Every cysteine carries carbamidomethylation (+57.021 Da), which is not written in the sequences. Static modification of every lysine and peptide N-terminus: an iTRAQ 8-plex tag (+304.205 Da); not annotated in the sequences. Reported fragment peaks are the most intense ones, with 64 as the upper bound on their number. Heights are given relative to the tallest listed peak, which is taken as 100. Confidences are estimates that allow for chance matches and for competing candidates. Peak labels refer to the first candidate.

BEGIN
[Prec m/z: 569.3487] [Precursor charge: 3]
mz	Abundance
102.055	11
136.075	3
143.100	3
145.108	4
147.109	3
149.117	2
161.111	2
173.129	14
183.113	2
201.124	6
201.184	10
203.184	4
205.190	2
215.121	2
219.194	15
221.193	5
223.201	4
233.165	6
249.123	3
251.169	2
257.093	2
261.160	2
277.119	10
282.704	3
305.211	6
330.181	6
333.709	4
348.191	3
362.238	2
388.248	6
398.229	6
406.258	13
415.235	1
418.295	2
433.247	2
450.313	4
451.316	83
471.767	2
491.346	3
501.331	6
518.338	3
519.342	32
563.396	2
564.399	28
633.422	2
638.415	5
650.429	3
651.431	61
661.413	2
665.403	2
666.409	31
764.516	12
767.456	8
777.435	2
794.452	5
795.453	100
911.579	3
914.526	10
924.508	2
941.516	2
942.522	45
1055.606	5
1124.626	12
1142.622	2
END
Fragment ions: y1 +K 451.316 | y2 +I 564.399 | y2++ 282.704 | y3 +S 651.431 | y4 +L 764.516 | y5 +F 911.579 | b1 +T 406.258 | b2 +L 519.342 | b3 +F 666.409 | b4 +E 795.453 | b5 +F 942.522 | b6 +L 1055.606 | b7 +S 1142.622 | y3-H2O 633.422 | b2-H2O 501.331 | b4-H2O 777.435 | b5-H2O 924.508 | b7-H2O 1124.626 | a2 491.346 | a3 638.415 | a4 767.456 | a5 914.526 | int. LS-CO 173.129 | int. LS-H2O 183.113 | int. LS 201.124 | int. LF-CO 233.165 | int. FE-CO 249.123 | int. LF 261.160 | int. FE 277.119 | int. FLS-H2O 330.181 | int. FLS 348.191 | immonium E 102.055 | tag ion 305.211
Assignment: TLFEFLSIK 0.99
Chemical formula: C68[13C]14H132N16[15N]2O20 | Calculated mass: 1705.0276 Da | Precursor mass error: -1.9 ppm | Bond coverage: 8 of 8 | Protein: Uncharacterized protein (PTTT1_LOCUS22019, A0A8J9T2V9) | Residues: 452-460 | Protein's organism: Phaeodactylum tricornutum | Observed mass: 1705.024 Da | Order not shown by the fragments: none

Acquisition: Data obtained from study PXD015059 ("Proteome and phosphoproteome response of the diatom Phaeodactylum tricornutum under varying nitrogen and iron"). The sample was sourced from Phaeodactylum tricornutum. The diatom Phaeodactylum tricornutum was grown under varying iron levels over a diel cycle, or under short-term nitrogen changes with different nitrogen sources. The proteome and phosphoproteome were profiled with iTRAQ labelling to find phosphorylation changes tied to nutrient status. The sample: material: cells. The proteins had been digested by trypsin. The peptides were measured on LTQ Orbitrap Velos.